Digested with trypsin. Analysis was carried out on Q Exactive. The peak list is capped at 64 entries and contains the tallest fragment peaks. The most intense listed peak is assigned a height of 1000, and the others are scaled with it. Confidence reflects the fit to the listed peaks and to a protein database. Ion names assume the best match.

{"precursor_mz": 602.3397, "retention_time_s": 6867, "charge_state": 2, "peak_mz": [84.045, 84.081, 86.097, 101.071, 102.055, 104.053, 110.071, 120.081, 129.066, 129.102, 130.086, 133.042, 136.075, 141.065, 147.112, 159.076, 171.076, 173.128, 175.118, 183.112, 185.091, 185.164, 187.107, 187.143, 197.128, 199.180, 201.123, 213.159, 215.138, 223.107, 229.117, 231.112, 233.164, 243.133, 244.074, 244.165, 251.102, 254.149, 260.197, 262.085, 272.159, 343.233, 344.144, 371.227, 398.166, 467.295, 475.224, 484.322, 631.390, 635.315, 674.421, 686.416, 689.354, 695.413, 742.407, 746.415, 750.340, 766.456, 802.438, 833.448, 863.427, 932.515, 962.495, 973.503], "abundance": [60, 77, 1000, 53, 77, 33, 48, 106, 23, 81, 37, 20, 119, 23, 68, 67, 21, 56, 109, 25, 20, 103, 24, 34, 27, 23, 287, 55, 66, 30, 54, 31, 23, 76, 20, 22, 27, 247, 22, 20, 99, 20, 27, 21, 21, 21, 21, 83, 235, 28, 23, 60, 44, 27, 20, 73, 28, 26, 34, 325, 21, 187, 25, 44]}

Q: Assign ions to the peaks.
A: 175.118 is y1; 484.322 is y4; 631.390 is y5; 746.415 is y6; 833.448 is y7; 932.515 is y8; 159.076 is b2; 272.159 is b3; 371.227 is b4; 467.295 is y4-NH3; 141.065 is b2-H2O; 254.149 is b3-H2O; 244.165 is a3; 343.233 is a4; 173.128 is int. SI-CO; 183.112 is int. SI-H2O; 185.164 is int. IV-CO; 187.107 is int. VS; 197.128 is int. PV; 201.123 is int. SI; 213.159 is int. IV; 86.097 is Imm-L/I; 120.081 is Imm-F

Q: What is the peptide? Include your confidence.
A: ASIVSDFPVLR
Assignment confidence: very strong, 99%

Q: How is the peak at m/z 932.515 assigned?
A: What appears at m/z 932.515 is y8, namely the last 8 residues (VSDFPVLR), charge 1+.

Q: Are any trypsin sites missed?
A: No missed sites.

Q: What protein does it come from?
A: Uncharacterized LOC115576412 (LOC115576412, A0A671WK44), residues 651 to 661.